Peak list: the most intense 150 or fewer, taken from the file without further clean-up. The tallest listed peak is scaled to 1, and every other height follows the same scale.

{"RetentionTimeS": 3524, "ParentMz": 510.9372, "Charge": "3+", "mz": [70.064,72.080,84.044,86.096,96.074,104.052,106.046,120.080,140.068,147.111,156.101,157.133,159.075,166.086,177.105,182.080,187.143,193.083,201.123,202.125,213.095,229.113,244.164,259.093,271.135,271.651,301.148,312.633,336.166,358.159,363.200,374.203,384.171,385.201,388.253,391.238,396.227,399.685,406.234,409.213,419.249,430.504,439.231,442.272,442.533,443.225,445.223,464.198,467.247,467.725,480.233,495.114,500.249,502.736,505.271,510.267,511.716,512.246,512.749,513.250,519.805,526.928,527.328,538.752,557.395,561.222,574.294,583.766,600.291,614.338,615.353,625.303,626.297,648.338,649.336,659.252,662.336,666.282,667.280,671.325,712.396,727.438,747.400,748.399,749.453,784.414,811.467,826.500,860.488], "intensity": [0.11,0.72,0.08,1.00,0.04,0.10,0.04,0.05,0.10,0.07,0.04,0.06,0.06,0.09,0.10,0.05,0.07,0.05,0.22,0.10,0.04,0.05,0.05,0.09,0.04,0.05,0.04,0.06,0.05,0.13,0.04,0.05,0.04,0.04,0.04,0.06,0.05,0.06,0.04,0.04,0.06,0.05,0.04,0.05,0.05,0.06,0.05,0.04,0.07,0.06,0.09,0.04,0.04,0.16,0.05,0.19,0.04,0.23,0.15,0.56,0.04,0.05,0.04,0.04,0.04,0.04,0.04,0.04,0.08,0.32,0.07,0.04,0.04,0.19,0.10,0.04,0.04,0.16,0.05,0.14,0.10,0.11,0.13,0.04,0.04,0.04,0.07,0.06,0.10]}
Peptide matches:
1. DLEELALVEQFPK	0.99
Chemical formula: C70H111N15O23; Monoisotopic mass: 1529.7977 Da; Matched intensity: 41%; Cleavages seen: 8 of 12; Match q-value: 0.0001; Protein: Translation initiation factor IF-3 (infC, G4T398); Residues the ladder does not order: D1-E3, E4-L5, E9-Q10
Fragment annotation:
86.096	Imm-L/I
72.080	Imm-V
201.123	a2+
648.338	y5+
671.325	b6+
358.159	b3+
747.400	y6+
70.064	Imm-P
860.488	y7+
649.336	y5+ isotope
259.093	int EE
84.044	Imm-E-H2O
600.291	b5+
147.111	y1+
391.238	y3+
374.203	y6++
505.271	precursor-NH3+++
244.164	y2+
120.080	Imm-F
748.399	y6+ isotope
784.414	b7+

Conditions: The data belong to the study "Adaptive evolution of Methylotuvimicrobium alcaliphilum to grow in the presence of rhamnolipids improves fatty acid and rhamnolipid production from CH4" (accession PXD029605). This sample is of Methylotuvimicrobium alcaliphilum 20Z origin. Conditions of this sample: material: cells; medium: Pi medium with methane. Proteolysis was carried out with trypsin. What were the spectra measured on? 6550 iFunnel Q-TOF LC/MS.